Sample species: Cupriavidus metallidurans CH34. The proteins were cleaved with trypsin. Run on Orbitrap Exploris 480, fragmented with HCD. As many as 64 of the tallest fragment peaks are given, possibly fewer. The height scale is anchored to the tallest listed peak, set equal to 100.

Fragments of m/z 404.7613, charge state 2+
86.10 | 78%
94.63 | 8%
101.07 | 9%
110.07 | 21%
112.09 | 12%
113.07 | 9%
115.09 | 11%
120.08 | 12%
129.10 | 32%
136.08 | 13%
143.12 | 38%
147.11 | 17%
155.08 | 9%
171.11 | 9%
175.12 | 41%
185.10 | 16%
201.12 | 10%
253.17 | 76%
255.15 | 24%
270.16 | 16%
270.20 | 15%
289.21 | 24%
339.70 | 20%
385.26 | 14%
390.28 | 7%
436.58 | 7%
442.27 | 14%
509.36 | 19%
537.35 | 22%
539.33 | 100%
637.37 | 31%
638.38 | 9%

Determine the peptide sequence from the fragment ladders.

With m/z 404.7613 and charge 2+, the precursor has a neutral mass of 807.508 Da.

y ions in order from the C-terminus, measured from water plus a proton (19.018):
y1 175.12: +156.10 = R
y3 385.26: +210.14 = a mass that would fit L/I + P
y4 442.27: +57.01 = G
y5 539.33: +97.06 = P
Mass difference, last y ion to MH+: 269.19 = a mass that would fit L/I + R

Here is the b series, read from the N-terminus and starting from a proton (1.007):
b2 270.20: +269.19 = a mass that would fit L/I + R
b ion 537.35: +267.15 = a gap, not read here
Remaining mass between the last b ion and MH+ - H2O: 253.15 = a mass that would fit P + R

Joining the ladders at b 537.35 and y 385.26: 113.09 = L/I
Joining the ladders at b 537.35 and y 175.12: 97.05 = P

That gives [gap 269.19]PGLPR; these steps do not settle the rest. Leu and Ile weigh the same, so both are written L.

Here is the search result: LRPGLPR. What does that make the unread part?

- LR: calculated 269.185, observed 269.19
The peptide's calculated mass is 807.508 Da.

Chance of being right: 98%
Labelled peaks:
  86.10 Imm-L/I
  112.09 Imm-R-NH3
  143.12 int GL-CO
  155.08 int PG
  171.11 int GL
  175.12 y1
  253.17 b2-NH3
  255.15 y2-NH3
  270.16 y5++
  270.20 b2
  339.70 y6-NH3++
  385.26 y3
  442.27 y4
  509.36 a5
  537.35 b5
  539.33 y5